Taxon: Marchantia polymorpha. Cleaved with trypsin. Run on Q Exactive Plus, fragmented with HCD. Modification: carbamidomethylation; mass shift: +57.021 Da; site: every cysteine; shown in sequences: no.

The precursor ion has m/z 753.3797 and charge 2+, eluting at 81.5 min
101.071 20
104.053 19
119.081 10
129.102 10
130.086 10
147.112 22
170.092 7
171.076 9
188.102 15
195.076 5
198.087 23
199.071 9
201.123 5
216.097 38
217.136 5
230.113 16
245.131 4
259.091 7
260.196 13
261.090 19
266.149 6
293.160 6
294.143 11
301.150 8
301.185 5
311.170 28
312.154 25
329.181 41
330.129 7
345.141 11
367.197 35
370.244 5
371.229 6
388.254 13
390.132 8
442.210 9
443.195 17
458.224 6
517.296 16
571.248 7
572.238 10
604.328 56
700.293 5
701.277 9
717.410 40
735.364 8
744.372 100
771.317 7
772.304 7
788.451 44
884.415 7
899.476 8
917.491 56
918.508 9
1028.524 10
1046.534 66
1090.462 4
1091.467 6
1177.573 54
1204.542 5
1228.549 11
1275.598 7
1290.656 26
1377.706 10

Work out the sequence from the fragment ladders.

The precursor at m/z 753.3797, charge 2+, has a neutral mass of 1504.745 Da.

The y-ion series, read from the C-terminus, with a start of 19.018 (water plus a proton):
y1 147.112: +128.094 = K
y2 260.196: +113.084 = L/I
y3 388.254: +128.058 = Q
y4 517.296: +129.042 = E
y5 604.328: +87.032 = S
y6 717.410: +113.082 = L/I
y7 788.451: +71.041 = A
y8 917.491: +129.040 = E
y9 1046.534: +129.043 = E
y10 1177.573: +131.039 = M
y11 1290.656: +113.083 = L/I
The gap from the last y ion to the whole peptide (MH+) is 215.10, which corresponds to a gap (could be N + T, or Q + S, in either order)

In the b series, reading runs from the N-terminus and begins at a proton (1.007):
b2 216.097: +215.090 = a gap (could be N + T, or Q + S, in either order)
b3 329.181: +113.084 = L/I

Putting the steps together: <215.090>LMEEALSEQLK. This is not a full sequence. Any L could be I.

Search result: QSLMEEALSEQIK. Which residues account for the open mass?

QS accounts for the 215.090 gap (calc. 215.091).
Whole peptide: calculated 1504.744 Da, measured 1504.745.

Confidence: firm, 99%
Peak identities:
147.112: y1
260.196: y2
388.254: y3
517.296: y4
604.328: y5
717.410: y6
788.451: y7
917.491: y8
1046.534: y9
1177.573: y10
1290.656: y11
216.097: b2
329.181: b3
129.102: y1-18
130.086: y1-17
370.244: y3-18
371.229: y3-17
899.476: y8-18
1028.524: y9-18
198.087: b2-18
199.071: b2-17
311.170: b3-18
312.154: b3-17
442.210: b4-18
443.195: b4-17
571.248: b5-18
572.238: b5-17
700.293: b6-18
701.277: b6-17
884.415: b8-18
1228.549: b11-18
101.071: a1
188.102: a2
301.185: a3
744.372: precursor-18^2
201.123: internal SL
217.136: internal LM-28
245.131: internal LM
259.091: internal EE
261.090: internal ME
330.129: internal EEA
345.141: internal SEQ
390.132: internal MEE
458.224: internal LSEQ
104.053: immonium M